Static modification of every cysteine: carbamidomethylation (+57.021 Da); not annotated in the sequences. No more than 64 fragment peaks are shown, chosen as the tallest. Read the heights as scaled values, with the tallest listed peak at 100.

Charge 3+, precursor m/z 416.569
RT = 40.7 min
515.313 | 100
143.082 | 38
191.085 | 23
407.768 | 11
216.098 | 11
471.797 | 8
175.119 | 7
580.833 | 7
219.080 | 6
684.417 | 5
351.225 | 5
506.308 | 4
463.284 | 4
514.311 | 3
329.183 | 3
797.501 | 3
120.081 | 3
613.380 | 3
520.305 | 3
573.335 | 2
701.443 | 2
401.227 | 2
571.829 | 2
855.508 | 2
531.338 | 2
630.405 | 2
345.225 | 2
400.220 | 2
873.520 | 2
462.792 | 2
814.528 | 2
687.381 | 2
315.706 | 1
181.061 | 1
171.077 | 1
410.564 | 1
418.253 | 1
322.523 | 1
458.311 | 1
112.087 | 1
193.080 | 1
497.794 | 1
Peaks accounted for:
175.119 → y1 +R
418.253 → y3 +SR
531.338 → y4 +L
630.405 → y5 +V
315.706 → y5^2
701.443 → y6 +A
351.225 → y6^2
814.528 → y7 +L
407.768 → y7^2
471.797 → y8^2 +Q
515.313 → y9^2 +S
580.833 → y10^2 +M
219.080 → b2 +SM
401.227 → y3-17
514.311 → y4-17
613.380 → y5-17
684.417 → y6-17
797.501 → y7-17
462.792 → y8-18^2
463.284 → y8-17^2
506.308 → y9-18^2
571.829 → y10-18^2
191.085 → a2
410.564 → p-18^3
216.098 → internal SQ
329.183 → internal SQL
400.220 → internal SQLA
112.087 → Imm-R-17
Best match: SMSQLAVLSRR
Confidence in the match: 99%
Alternative assignments: none
Monoisotopic mass: 1246.6816 Da; Intensity explained: 79%; Backbone bonds with an ion: 9 of 10; Protein: Ubiquitin carboxyl-terminal hydrolase 47 (USP47, Q96K76); Location: 1221-1231; Organism: Homo sapiens; Precursor neutral mass: 1246.685 Da

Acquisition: Organism: Homo sapiens. Digestion of the proteins employed trypsin. How were the ions fragmented? By HCD.